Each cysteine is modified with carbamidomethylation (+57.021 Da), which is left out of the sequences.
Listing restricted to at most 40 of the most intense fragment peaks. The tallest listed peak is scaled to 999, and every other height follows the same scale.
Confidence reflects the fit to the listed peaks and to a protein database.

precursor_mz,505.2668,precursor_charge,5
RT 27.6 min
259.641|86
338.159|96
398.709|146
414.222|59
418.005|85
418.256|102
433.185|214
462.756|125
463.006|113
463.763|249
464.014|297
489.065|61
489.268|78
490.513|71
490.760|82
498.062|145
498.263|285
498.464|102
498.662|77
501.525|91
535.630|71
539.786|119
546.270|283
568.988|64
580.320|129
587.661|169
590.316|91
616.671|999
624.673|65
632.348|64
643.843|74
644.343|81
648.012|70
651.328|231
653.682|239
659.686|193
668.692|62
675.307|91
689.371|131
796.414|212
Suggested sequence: REM(ox)IESGVIKLGDKRGESKCTL (very likely)
PTMs: oxidation on M3
Intensity explained: 37%
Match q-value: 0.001
Observed mass: 2521.298 Da
Matched peaks:
338.159,b5++
433.185,b3
535.630,y14+++
539.786,y9++
546.270,b4
587.661,y16+++
616.671,y17+++
659.686,y18+++
675.307,b5

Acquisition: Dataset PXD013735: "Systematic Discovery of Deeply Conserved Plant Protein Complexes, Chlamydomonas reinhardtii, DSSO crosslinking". Organism(s): Chlamydomonas reinhardtii. Sample details: run type: fraction series; strain: UTEX 90; material: whole-cell native extract; treatment: DSSO crosslinking (0.5 mM, 1 hour); extract: size exclusion chromatography fraction of native extract; fraction: SEC fraction 6. Digestion of the proteins employed chymotrypsin. Precursors were fragmented using CID; instrument: Orbitrap Fusion Lumos.